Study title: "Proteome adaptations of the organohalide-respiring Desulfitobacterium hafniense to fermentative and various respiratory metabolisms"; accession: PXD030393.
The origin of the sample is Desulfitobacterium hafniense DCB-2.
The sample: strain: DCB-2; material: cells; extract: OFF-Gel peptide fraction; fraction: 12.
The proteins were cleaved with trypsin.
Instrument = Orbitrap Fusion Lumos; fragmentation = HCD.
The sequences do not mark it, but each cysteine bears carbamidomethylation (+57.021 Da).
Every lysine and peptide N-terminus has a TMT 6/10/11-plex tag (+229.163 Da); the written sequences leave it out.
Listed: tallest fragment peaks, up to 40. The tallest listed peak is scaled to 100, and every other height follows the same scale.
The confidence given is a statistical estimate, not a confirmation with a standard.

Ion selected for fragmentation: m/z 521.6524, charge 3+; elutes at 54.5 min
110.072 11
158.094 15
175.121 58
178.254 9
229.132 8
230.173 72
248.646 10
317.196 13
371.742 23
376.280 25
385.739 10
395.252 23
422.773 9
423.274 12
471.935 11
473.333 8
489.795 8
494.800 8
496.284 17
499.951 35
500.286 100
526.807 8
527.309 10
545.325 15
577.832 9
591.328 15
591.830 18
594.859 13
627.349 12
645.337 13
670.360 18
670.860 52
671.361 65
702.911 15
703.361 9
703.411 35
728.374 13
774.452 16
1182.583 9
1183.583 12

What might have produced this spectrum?
SKDQATVISR
ID confidence: high

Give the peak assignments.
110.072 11 unknown
158.094 15 y1-NH3
175.121 58 y1
178.254 9 unknown
229.132 8 unknown
230.173 72 whole tag
248.646 10 unknown
317.196 13 unknown
371.742 23 unknown
376.280 25 unknown
385.739 10 unknown
395.252 23 b3++
422.773 9 unknown
423.274 12 unknown
471.935 11 unknown
473.333 8 unknown
489.795 8 unknown
494.800 8 b5++
496.284 17 unknown
499.951 35 unknown
500.286 100 unknown
526.807 8 unknown
527.309 10 unknown
545.325 15 b6++
577.832 9 unknown
591.328 15 unknown
591.830 18 unknown
594.859 13 b7++
627.349 12 unknown
645.337 13 unknown
670.360 18 unknown
670.860 52 unknown
671.361 65 unknown
702.911 15 unknown
703.361 9 unknown
703.411 35 unknown
728.374 13 unknown
774.452 16 y7
1182.583 9 unknown
1183.583 12 unknown